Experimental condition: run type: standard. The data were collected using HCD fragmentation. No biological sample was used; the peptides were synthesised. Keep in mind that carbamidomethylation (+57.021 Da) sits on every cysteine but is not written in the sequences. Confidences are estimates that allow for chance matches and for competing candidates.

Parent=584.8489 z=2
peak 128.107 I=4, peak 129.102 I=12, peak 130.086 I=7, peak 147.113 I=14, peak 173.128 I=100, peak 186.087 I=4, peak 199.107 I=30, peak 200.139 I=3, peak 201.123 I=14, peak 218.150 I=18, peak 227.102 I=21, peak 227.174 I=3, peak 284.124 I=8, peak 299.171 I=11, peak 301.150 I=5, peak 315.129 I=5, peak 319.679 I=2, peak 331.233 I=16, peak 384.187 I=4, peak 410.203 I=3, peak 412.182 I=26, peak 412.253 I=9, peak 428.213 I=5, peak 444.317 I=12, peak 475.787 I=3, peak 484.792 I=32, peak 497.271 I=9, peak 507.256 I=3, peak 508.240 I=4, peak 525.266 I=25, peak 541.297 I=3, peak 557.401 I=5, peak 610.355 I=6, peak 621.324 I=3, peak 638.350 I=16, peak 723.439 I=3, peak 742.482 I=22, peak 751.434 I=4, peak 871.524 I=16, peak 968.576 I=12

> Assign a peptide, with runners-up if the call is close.
* TVPEGQIILAK (confidence 99%)

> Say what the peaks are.
y1 (147.113); y2 (218.150); y3 (331.233); y4 (444.317); y5 (557.401); y7 (742.482); y8 (871.524); y9 (968.576); y9++ (484.792); b2 (201.123); y1-H2O (129.102); y1-NH3 (130.086); y2-H2O (200.139); y9-H2O++ (475.787); a2 (173.128); int GQ (186.087); int PE-CO (199.107); int PE (227.102); int II (227.174); int PEG (284.124); int GQI (299.171); int EGQ (315.129); int PEGQ (412.182); int GQII (412.253); int EGQI (428.213); int PEGQI (525.266); int PEGQII (638.350)

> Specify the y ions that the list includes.
y1, y2, y3, y4, y5, y7, y8 and y9.